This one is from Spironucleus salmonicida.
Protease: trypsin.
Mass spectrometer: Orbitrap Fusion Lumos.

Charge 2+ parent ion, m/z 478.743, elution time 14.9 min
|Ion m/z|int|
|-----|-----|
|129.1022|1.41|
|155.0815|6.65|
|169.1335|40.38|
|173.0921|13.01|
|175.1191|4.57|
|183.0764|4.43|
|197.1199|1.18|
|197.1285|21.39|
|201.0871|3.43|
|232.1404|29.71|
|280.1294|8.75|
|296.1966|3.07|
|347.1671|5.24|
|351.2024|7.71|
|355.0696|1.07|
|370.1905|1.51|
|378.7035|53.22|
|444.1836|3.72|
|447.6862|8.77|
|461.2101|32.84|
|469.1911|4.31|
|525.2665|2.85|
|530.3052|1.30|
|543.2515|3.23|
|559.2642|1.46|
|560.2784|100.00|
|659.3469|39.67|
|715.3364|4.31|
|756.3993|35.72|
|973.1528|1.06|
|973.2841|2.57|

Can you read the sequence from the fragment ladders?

At charge 2+, a precursor m/z of 478.743 gives a neutral mass of 955.471 Da.

y series | from C-terminus | start H2O + H+ (19.018):
y1 175.1191: +156.1013 = R
y2 232.1404: +57.0213 = G
y3 347.1671: +115.0267 = D
y4 461.2101: +114.0430 = N
y5 560.2784: +99.0683 = V
y6 659.3469: +99.0685 = V
y7 756.3993: +97.0524 = P
The whole peptide (MH+) lies 200.08 above the last y ion, matching a gap consistent with A + E, or C + P

Together the steps give [200.08 Da]PVVNDGR, with each open stretch written as its mass.

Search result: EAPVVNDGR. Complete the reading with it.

- EA: calculated 200.080, observed 200.08
Its calculated mass is 955.472 Da, and the precursor gives 955.471.

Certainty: 99%
Labelled peaks: y5 (560.2784), y7++ (378.7035), int PV-CO (169.1335), y6 (659.3469), y7 (756.3993), y4 (461.2101), y2 (232.1404), int PV (197.1285), a2 (173.0921), b3-H2O (280.1294), y3 (347.1671), y1 (175.1191), b2-H2O (183.0764), y4-NH3 (444.1836), b2 (201.0871), y5-NH3 (543.2515), int PVV (296.1966), int PVVND (525.2665), y7-NH3++ (370.1905)